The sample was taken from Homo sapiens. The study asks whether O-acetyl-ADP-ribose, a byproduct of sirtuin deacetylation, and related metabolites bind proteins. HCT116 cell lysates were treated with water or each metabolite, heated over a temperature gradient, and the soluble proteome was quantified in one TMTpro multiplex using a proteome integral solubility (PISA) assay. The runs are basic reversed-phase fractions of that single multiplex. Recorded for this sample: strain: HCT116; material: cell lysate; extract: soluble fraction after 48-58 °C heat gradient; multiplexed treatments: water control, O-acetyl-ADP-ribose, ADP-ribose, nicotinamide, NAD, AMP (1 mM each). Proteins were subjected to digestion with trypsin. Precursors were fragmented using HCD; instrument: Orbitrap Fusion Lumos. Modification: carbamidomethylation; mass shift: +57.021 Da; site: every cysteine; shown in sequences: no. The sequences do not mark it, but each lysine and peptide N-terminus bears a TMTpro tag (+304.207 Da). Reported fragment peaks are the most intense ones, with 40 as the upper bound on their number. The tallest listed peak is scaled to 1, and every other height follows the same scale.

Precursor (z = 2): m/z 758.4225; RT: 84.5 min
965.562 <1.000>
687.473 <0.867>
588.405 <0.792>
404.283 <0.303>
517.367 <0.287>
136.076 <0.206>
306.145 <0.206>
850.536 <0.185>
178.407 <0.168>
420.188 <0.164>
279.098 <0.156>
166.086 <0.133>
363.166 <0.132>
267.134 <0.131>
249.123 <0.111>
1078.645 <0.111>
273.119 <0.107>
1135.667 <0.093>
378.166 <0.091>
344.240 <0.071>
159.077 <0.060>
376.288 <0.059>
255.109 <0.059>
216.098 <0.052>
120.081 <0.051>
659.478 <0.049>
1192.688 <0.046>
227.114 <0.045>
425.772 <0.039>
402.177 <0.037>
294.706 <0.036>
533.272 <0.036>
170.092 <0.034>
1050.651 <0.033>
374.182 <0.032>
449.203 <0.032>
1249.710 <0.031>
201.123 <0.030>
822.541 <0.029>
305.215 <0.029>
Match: VIAVYDLGGGTF (prob. 0.99)
Modifications: only the fixed ones; Formula: C65[13C]7H111N13[15N]2O20; Theoretical neutral mass: 1514.8305 Da; Error: -0.1 ppm; Bond coverage: 11 of 11; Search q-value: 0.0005; Source protein: Stress-70 protein, mitochondrial (HSPA9, P38646); Protein positions: 239-250; Precursor neutral mass: 1514.830 Da; Residues the ladder does not order: none
Explained peaks: 166.086 = y(1) | 267.134 = y(2) | 404.283 = b(1) | 517.367 = b(2) | 588.405 = b(3) | 687.473 = b(4) | 850.536 = b(5) | 965.562 = b(6) | 1078.645 = b(7) | 1135.667 = b(8) | 1192.688 = b(9) | 1249.710 = b(10) | 249.123 = y(2)-H2O | 306.145 = y(3)-H2O | 363.166 = y(4)-H2O | 420.188 = y(5)-H2O | 533.272 = y(6)-H2O | 376.288 = a(1) | 659.478 = a(4) | 822.541 = a(5) | 1050.651 = a(7) | 159.077 = int. GT | 216.098 = int. GGT | 273.119 = int. GGGT | 279.098 = int. YD | 378.166 = int. VYD | 449.203 = int. AVYD | 120.081 = immonium F | 136.076 = immonium Y | 305.215 = tag ion